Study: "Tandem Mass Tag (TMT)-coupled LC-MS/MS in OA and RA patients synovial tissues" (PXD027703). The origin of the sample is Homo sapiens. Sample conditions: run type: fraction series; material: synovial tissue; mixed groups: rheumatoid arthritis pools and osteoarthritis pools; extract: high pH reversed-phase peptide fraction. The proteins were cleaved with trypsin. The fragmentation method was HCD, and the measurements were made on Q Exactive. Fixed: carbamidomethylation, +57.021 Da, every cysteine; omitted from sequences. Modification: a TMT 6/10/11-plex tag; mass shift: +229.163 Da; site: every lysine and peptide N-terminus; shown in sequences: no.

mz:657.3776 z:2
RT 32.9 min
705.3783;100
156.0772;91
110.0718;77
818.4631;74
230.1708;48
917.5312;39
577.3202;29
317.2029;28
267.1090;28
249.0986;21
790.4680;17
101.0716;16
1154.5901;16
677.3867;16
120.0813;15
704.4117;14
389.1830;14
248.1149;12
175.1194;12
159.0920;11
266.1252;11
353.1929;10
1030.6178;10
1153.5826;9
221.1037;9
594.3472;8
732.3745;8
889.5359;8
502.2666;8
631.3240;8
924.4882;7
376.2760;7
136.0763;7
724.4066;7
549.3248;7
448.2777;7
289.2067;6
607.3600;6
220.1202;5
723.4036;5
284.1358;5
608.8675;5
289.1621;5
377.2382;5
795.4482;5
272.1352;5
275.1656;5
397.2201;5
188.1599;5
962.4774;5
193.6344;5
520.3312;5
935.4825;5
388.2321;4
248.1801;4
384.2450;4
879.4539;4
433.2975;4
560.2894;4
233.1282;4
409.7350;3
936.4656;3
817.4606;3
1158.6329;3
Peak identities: Q immonium 101.0716; H immonium 110.0718; Y immonium 136.0763; y1 156.0772; intact tag 230.1708; y2-H2O 266.1252; y2-NH3 267.1090; y2 284.1358; a1 289.2067; b1 317.2029; PYQ internal 389.1830; y3 397.2201; PYQL internal 502.2666; a3 549.3248; b3 577.3202; a4 677.3867; b4 705.3783; a5 790.4680; b5 818.4631; a6 889.5359; b6 917.5312; b7 1030.6178
Best hit: SPYQLVLQH 99%
PTMs: only the fixed ones; Theoretical neutral mass: 1312.7342 Da; Precursor mass error: +4.9 ppm; Explained intensity: 69%; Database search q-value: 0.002; Protein match: Transforming growth factor-beta-induced protein ig-h3 (TGFBI, Q15582); Protein positions: 28-36; Protein's organism: Homo sapiens; Peptide ends: one end was not made by the enzyme; Order not shown by the fragments: P2-Y3